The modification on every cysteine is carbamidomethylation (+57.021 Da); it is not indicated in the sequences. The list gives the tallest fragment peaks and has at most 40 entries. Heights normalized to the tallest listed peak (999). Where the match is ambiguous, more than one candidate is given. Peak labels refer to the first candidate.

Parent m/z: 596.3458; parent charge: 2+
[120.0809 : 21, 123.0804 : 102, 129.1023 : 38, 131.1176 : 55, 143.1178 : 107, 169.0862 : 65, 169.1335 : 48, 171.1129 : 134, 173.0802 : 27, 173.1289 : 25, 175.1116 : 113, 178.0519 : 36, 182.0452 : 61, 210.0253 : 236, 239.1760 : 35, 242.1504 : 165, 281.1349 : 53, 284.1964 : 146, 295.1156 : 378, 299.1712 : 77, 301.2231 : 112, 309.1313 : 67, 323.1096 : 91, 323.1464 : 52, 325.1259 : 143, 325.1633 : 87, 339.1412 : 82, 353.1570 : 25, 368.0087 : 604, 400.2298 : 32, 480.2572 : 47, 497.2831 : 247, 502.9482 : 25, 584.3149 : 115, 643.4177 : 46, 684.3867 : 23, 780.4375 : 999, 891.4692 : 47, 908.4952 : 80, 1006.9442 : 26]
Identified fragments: 400.2298 = y3, 497.2831 = y4, 584.3149 = y5, 780.4375 = y7, 908.4952 = y8, 171.1129 = b2, 284.1964 = b3, 480.2572 = y4-17, 891.4692 = y8-17, 143.1178 = a2, 242.1504 = internal IQ, 299.1712 = internal GIQ
Sequence: LGIQPVSPPQR [confident]
Mods: none; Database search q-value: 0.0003; Precursor neutral mass: 1190.677 Da

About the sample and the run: Origin (species): Synechococcus elongatus PCC 7942 = FACHB-805. The sample: strain: PCC 7942; material: cells; genotype: sucrose export strain (CscB-SPS); extract: streptavidin-enriched biotinylated proteins; comparison: RpaA-APEX2 bait versus parent strain without fusion. Protease: trypsin. Analysis was carried out on Q Exactive. Fragment m/z values are singly charged equivalents where a charge could be assigned, and as recorded otherwise.